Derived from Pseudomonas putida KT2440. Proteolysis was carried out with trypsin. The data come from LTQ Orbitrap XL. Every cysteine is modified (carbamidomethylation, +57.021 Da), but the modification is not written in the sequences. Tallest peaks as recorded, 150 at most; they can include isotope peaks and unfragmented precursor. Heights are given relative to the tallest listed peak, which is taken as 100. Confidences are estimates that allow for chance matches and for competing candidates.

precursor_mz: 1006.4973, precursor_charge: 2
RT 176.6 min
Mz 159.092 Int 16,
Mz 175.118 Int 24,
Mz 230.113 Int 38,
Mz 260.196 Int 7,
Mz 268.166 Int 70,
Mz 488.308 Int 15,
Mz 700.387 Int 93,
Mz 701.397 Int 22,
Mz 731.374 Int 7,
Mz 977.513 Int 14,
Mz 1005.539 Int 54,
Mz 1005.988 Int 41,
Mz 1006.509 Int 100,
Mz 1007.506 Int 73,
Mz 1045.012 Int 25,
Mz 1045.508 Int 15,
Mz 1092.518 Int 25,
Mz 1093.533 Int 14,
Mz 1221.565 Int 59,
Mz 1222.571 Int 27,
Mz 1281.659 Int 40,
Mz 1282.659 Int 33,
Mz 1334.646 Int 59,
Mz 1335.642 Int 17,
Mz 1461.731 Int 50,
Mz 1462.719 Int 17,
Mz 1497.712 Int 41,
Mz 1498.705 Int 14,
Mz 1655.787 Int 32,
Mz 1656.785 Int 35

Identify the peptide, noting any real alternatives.
ATLAGTYLEDNYPDVEIK
ID confidence: firm

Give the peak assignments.
230.113 internal AGT
260.196 y2
268.166 b3-18
488.308 y4
700.387 y6
701.397 y6+i
1092.518 y9
1221.565 y10
1222.571 y10+i
1334.646 y11
1335.642 y11+i
1497.712 y12
1498.705 y12+i
1655.787 y14
1656.785 y14+i

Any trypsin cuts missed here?
It has none.

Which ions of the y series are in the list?
y2, y4, y6, y9, y10, y11, y12 and y14.

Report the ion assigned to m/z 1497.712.
That peak, m/z 1497.712, is y12: the last 12 residues (YLEDNYPDVEIK), charge 1+.

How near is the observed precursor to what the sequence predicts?
Taking 1006.4966 as the calculated m/z, the error equals +0.7 ppm.